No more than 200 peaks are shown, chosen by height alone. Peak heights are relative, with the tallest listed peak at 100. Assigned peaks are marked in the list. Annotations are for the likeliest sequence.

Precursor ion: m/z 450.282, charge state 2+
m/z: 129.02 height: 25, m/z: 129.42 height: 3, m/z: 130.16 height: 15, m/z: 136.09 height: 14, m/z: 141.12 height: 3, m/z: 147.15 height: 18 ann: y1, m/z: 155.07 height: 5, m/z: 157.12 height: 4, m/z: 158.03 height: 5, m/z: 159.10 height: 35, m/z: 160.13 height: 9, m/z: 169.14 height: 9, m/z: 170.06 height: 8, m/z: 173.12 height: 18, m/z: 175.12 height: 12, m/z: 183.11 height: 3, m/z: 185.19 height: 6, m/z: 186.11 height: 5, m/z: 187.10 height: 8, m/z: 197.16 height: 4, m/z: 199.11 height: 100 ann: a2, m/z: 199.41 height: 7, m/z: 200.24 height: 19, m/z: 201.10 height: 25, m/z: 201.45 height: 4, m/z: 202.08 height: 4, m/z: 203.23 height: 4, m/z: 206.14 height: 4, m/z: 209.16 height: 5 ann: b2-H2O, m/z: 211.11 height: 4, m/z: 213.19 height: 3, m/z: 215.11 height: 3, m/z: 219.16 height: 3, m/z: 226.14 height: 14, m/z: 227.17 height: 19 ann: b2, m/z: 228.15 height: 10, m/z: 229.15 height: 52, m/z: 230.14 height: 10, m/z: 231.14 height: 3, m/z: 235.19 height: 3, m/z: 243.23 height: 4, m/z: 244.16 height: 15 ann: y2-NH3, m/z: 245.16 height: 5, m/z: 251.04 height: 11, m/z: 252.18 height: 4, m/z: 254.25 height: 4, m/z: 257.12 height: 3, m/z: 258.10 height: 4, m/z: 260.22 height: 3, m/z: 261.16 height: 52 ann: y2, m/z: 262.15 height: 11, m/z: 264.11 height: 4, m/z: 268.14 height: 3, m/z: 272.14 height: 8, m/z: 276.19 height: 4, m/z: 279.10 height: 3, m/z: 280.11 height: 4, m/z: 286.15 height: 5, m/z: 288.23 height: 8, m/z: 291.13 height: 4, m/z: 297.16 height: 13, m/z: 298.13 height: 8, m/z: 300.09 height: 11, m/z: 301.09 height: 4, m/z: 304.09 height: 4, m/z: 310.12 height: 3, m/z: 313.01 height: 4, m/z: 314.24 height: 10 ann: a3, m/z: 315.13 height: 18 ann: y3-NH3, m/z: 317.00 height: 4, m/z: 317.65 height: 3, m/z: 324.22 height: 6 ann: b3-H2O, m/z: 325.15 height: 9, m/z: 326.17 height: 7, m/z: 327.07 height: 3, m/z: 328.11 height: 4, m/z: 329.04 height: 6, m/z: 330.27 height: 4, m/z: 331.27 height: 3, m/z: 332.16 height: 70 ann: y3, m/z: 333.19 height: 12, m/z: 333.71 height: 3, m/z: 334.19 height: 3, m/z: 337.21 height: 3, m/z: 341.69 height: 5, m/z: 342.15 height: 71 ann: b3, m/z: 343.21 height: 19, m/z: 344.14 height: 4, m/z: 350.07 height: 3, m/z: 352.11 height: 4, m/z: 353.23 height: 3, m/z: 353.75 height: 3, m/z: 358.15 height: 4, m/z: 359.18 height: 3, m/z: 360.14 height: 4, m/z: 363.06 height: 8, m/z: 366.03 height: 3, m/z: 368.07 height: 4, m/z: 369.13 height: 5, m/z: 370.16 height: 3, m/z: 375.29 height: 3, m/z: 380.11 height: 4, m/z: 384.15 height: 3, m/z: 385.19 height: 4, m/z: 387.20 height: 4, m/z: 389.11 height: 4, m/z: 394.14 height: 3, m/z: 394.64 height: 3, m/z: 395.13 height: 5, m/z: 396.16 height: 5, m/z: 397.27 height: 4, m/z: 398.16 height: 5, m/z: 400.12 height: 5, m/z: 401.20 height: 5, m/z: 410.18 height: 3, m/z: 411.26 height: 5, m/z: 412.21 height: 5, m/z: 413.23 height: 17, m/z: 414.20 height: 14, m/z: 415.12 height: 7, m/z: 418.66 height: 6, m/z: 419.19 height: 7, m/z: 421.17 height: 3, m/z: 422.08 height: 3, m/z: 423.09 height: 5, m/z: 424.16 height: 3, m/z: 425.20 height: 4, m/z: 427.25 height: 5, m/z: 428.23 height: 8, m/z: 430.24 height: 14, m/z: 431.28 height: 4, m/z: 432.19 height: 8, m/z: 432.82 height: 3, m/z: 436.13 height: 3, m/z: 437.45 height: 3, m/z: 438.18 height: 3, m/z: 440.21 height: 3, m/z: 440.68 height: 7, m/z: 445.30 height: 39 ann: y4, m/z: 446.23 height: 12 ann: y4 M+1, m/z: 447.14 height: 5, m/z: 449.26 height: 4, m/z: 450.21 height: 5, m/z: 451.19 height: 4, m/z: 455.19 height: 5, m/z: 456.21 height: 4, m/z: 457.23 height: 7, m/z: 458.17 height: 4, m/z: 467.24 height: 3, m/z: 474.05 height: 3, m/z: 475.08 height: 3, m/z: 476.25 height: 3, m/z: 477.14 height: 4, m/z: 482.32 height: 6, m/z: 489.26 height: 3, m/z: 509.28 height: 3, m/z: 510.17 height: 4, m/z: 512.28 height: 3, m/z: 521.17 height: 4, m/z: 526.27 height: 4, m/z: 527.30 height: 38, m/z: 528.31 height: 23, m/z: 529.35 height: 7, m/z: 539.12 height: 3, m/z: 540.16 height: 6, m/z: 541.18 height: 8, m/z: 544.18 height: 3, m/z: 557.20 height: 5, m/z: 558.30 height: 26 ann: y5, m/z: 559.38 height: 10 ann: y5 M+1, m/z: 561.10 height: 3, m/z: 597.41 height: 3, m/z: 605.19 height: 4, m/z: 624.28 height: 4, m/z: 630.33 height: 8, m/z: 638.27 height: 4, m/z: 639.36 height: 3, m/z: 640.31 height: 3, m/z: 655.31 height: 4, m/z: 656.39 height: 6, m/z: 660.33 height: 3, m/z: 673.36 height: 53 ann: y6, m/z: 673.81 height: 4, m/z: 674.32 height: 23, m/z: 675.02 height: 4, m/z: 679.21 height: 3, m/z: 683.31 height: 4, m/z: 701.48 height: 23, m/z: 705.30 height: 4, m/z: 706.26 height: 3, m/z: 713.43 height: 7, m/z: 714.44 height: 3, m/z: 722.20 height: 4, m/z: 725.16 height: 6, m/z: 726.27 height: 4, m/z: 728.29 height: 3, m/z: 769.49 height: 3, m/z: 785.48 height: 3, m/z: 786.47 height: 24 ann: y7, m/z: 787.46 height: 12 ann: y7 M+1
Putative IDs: {"IIDLIANK": "99%"}
Formula: C41H74N10O12
Calculated mass: 898.5488 Da
Species: Trichodesmium erythraeum
Order not fixed by the main ion series: none

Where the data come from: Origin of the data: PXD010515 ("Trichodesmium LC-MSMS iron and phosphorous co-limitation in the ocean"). Sample origin: Trichodesmium erythraeum IMS101. Digestion was done with trypsin. Acquisition was done on Orbitrap Fusion. Low-resolution MS/MS; allow 0.5 m/z on fragment masses.